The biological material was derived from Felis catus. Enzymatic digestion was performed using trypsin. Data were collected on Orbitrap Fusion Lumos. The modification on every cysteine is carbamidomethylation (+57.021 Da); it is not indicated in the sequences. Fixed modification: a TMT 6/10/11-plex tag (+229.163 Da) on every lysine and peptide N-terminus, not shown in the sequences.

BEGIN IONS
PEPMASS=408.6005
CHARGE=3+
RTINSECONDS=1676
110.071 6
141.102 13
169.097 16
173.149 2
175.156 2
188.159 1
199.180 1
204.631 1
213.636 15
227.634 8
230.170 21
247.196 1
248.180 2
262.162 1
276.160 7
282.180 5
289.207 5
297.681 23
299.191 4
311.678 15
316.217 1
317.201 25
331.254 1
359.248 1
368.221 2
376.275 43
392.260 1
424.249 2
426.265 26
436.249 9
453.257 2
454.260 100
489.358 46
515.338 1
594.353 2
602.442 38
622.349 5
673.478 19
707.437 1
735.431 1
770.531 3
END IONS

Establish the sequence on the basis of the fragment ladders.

Precursor at m/z 408.6005 and 3+, hence neutral mass 1222.780 Da.

y ions, from the C-terminus, starting at water plus a proton (19.018):
y1 376.275: +357.257 = K(+229.16)
y2 489.358: +113.083 = L/I
y3 602.442: +113.084 = L/I
y4 673.478: +71.036 = A
y5 770.531: +97.053 = P
MH+ minus the last y ion: 453.26 = a gap, perhaps H + S, after taking off the terminal +229.16

For the b series, read from the N-terminus and start from a proton (1.007):
b1 317.201: +316.194 = S with the terminal +229.16
b2 454.260: +137.059 = H
b4 622.349: +168.089 = a gap, perhaps A + P
b5 735.431: +113.082 = L/I
Subtracting water and the last b ion from MH+: 470.35 = a gap, perhaps K(+229.16) + L/I

The peptide in the match is SHPALLK, at 1222.780 Da by calculation. The steps do not tell L from I, so the letters chosen there are not shown by the ladders.

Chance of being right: 0.99
Fragment matches: {"110.071": "imm H", "141.102": "internal-PA-CO", "169.097": "internal-PA", "227.634": "b2(2+)", "230.170": "whole tag", "276.160": "b3(2+)", "282.180": "internal-PAL", "289.207": "a1", "311.678": "b4(2+)", "317.201": "b1", "359.248": "y1-NH3", "368.221": "b5(2+)", "376.275": "y1", "426.265": "a2", "436.249": "b2-H2O", "454.260": "b2", "489.358": "y2", "594.353": "a4", "602.442": "y3", "622.349": "b4", "673.478": "y4", "707.437": "a5", "735.431": "b5", "770.531": "y5"}